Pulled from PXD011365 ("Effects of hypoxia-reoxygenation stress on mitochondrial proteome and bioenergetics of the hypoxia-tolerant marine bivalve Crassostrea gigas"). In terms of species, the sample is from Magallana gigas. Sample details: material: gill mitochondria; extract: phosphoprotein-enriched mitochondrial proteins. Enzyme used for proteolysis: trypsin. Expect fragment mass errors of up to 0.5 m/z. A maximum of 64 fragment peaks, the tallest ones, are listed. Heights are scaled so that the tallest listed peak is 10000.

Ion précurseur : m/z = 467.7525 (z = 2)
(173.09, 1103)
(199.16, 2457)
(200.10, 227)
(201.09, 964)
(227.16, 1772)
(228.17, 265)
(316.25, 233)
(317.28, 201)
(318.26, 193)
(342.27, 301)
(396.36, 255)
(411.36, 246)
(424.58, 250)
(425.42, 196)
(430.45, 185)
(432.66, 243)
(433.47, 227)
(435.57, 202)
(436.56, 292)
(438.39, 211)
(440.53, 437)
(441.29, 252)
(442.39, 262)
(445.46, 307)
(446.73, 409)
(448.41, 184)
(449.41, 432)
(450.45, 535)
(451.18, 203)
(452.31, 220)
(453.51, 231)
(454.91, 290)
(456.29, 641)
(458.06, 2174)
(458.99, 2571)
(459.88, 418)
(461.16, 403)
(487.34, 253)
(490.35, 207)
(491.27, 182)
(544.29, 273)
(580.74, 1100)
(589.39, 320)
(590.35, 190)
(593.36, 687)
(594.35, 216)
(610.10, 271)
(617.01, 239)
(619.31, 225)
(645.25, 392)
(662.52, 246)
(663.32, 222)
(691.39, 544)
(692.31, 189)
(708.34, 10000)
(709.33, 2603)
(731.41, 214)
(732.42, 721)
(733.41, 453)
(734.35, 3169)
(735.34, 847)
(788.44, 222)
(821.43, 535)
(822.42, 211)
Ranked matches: {"IIDQFNGK": "almost certain"}
Calculated monoisotopic mass: 933.4920 Da
Precursor error: -1.6 ppm
Explained intensity: 51%
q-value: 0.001
Measured neutral mass: 933.490 Da
Explained peaks: 593.36: y5 | 708.34: y6 +D | 821.43: y7 +I | 227.16: b2 +II | 342.27: b3 +D | 731.41: b6 +QFN | 788.44: b7 +G | 691.39: y6-NH3 | 452.31: b4-H2O | 199.16: a2 | 458.99: precursor-H2O(2+) | 594.35: y5 M+1 | 692.31: y6-NH3 M+1 | 709.33: y6 M+1 | 822.42: y7 M+1